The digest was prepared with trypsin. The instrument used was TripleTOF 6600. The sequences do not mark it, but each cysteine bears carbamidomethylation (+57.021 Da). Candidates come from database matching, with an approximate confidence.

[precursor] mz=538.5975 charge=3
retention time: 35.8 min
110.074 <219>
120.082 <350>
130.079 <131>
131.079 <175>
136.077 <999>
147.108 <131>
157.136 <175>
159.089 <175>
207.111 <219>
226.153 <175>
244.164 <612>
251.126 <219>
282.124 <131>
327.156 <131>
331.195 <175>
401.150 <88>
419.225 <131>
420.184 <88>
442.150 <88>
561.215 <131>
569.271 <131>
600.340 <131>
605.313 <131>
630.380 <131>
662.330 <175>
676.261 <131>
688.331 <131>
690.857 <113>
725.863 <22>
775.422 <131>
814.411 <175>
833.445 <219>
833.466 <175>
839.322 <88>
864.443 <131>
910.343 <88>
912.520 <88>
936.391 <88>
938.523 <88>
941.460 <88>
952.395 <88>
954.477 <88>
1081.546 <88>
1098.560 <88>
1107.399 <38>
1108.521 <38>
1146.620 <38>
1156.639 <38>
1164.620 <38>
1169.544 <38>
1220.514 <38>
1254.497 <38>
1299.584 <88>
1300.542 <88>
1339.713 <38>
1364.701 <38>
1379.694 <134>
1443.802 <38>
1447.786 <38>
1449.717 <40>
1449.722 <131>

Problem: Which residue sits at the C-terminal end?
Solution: Lysine (K).

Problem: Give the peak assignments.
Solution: [(244.164, "y2 +PK"), (331.195, "y3 +S"), (938.523, "y8"), (1098.560, "y9 +C"), (1379.694, "y12 +GSH"), (676.261, "b6"), (839.322, "b7 +Y"), (910.343, "b8 +A"), (226.153, "y2-H2O"), (1081.546, "y9-NH3"), (207.111, "a2"), (442.150, "internal-GSHC"), (110.074, "immonium H"), (120.082, "immonium F"), (136.077, "immonium Y")]

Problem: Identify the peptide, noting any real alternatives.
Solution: AYGSHCYALFLSPK
Confidence in the match: 99%

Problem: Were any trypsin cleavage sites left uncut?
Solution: Zero.

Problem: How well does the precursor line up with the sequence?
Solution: Using the theoretical m/z of 538.5975, one obtains an error of -0.1 ppm.

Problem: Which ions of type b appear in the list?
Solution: b6, b7 and b8.